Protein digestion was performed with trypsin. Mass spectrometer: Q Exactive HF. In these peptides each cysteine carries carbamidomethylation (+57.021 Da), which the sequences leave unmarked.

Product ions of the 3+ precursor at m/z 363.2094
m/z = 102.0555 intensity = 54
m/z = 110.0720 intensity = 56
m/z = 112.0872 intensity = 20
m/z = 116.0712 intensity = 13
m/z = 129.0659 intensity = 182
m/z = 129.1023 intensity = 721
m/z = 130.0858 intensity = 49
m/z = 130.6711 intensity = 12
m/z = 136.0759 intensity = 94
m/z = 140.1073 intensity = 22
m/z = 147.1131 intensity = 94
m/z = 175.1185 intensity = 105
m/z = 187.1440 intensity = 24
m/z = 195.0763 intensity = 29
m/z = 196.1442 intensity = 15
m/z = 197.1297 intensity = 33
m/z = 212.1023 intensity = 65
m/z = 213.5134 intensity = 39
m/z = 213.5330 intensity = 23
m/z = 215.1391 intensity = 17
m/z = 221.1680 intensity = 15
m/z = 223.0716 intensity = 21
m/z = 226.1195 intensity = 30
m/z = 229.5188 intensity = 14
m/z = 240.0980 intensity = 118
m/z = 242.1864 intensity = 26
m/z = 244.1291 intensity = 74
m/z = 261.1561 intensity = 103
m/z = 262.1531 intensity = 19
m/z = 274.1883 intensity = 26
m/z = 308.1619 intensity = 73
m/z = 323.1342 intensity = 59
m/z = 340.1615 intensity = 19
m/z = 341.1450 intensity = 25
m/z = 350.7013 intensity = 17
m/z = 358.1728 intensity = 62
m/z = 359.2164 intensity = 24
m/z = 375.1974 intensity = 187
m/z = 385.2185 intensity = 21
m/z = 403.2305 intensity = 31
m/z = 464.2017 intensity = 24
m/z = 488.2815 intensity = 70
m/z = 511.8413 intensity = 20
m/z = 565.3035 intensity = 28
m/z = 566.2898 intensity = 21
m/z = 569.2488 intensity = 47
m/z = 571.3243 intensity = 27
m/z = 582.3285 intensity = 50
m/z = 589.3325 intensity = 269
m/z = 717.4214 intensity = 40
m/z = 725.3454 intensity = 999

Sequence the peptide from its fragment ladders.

With m/z 363.2094 and charge 3+, the precursor has a neutral mass of 1086.606 Da.

Stepping through the y ions from the C-terminus, beginning from water plus a proton (19.018):
y1 147.1131: +128.0953 = K
y2 261.1561: +114.0430 = N
y3 375.1974: +114.0413 = N
y4 488.2815: +113.0841 = L/I
y5 589.3325: +101.0510 = T
y6 717.4214: +128.0889 = K
Last y -> MH+ (whole peptide): 370.19 = a gap of unknown composition

Sequence with mass gaps: [370.19]KTLNNK. I and L are not distinguished.

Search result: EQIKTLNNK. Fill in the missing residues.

- EQI: calculated 370.185, observed 370.19
The whole peptide comes to 1086.603 Da, against 1086.606 measured.

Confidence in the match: near certain, 99%
What each peak is:
mz,ion
102.06,a1
129.10,y1-H2O
130.09,y1-NH3
147.11,y1
240.10,b2-H2O
244.13,y2-NH3
261.16,y2
350.70,y6-NH3^2
358.17,y3-NH3
359.22,y6^2
375.20,y3
488.28,y4
571.32,y5-H2O
582.33,b5-H2O
589.33,y5
717.42,y6